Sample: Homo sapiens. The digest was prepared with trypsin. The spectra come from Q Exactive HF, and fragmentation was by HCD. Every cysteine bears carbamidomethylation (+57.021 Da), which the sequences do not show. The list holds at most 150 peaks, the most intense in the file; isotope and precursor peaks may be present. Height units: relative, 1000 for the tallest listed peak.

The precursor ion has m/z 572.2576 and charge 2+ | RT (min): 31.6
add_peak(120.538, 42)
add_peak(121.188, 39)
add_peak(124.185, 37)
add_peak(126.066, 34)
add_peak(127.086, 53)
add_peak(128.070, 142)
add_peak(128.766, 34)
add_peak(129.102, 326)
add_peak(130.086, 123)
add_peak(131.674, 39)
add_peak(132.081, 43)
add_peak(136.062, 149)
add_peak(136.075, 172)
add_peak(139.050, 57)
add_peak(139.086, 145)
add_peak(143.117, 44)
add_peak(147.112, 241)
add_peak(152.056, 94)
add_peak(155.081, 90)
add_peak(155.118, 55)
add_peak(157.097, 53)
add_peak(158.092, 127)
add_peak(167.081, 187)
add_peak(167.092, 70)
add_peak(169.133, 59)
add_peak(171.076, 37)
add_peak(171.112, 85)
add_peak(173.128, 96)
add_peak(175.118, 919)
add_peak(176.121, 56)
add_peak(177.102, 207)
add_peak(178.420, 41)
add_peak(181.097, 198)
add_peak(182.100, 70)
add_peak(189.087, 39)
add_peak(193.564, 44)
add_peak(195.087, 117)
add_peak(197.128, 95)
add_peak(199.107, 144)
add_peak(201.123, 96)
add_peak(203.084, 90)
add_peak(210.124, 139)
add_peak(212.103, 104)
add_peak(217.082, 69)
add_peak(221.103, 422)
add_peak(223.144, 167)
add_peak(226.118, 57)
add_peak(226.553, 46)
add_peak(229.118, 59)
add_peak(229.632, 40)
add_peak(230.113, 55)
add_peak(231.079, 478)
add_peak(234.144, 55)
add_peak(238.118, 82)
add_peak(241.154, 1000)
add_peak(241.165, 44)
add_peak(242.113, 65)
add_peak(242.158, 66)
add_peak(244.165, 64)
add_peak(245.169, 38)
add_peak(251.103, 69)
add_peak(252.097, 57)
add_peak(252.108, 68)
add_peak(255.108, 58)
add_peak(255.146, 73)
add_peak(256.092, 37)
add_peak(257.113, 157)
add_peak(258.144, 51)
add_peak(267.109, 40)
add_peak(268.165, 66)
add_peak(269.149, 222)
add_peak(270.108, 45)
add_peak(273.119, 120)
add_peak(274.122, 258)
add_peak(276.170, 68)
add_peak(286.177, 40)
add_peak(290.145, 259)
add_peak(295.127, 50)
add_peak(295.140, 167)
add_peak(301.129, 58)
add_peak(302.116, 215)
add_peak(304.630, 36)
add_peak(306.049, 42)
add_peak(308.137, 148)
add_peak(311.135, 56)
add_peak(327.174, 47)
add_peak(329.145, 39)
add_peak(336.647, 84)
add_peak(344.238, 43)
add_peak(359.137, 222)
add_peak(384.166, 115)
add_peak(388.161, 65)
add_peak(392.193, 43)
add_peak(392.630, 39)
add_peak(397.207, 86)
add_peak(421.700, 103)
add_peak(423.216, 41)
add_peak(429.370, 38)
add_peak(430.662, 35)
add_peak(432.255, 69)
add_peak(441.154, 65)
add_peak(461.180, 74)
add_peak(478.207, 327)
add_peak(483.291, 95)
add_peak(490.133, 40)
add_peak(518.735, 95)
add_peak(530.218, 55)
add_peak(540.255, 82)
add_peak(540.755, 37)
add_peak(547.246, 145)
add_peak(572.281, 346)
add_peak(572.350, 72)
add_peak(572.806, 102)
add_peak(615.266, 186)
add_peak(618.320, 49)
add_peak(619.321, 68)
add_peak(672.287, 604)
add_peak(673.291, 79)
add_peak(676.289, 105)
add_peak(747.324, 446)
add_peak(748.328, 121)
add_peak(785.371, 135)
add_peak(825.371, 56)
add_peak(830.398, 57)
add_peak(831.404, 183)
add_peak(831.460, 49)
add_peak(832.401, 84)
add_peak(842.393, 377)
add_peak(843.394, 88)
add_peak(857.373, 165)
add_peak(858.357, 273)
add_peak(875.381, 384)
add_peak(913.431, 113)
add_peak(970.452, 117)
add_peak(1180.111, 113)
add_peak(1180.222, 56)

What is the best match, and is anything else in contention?
[Delta:H(2)C(2)]-M[Oxidation]GAGLGHGMDR [90%]

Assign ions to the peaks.
y1 at 175.118 | y2 at 290.145 | y4 at 478.207 | y5 at 615.266 | y5++ at 308.137 | y6 at 672.287 | y6++ at 336.647 | y7 at 785.371 | y8 at 842.393 | y8++ at 421.700 | y9 at 913.431 | y10 at 970.452 | b2 at 231.079 | b3 at 302.116 | b4 at 359.137 | y1-NH3 at 158.092 | y2-NH3 at 273.119 | y4-NH3 at 461.180 | y8-NH3 at 825.371 | b2-CH4SO at 167.081 | b3-CH4SO at 238.118 | b4-CH4SO at 295.140 | a2 at 203.084 | a3 at 274.122 | p-CH4SO++ at 540.255 | internal-GHG at 252.108 | internal-HGMD at 441.154 | y1 M+1 at 176.121 | p-CH4SO++ M+1 at 540.755 | y6 M+1 at 673.291 | y8 M+1 at 843.394

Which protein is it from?
Heterogeneous nuclear ribonucleoprotein M (HNRNPM, P52272), residues 419 to 429.

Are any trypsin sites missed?
Missed sites: 0.

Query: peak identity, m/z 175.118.
The ion at m/z 175.118 is y1, corresponding to the last residue (R), charge 1+.

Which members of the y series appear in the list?
y1, y2, y4, y5, y6, y7, y8, y9 and y10.